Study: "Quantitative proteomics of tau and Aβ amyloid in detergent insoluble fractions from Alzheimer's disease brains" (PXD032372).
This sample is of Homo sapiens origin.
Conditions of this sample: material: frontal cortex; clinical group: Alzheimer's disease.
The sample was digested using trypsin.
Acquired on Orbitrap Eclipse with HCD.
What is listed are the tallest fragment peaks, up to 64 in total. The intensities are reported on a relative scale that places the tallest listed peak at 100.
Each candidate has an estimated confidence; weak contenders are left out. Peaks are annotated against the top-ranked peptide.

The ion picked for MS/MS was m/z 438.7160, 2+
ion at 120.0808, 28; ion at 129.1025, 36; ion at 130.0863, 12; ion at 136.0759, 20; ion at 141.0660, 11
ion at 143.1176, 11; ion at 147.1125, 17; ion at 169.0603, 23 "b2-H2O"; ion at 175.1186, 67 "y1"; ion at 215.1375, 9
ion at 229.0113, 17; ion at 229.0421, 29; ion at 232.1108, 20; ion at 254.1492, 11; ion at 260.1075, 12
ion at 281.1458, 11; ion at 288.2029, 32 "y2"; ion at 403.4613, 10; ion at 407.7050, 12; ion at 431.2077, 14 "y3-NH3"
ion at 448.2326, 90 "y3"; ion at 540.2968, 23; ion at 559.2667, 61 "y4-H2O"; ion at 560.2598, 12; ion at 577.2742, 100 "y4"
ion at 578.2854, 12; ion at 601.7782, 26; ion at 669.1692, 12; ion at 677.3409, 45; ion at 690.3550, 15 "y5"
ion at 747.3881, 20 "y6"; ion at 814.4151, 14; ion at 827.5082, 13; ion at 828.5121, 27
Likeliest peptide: EGLEC[Carbamidomethyl]LR
Match confidence: high
PTMs: carbamidomethylation on C5 | Error: +0.4 ppm | Explained intensity: 48% | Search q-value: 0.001 | Residues the ladder does not order: none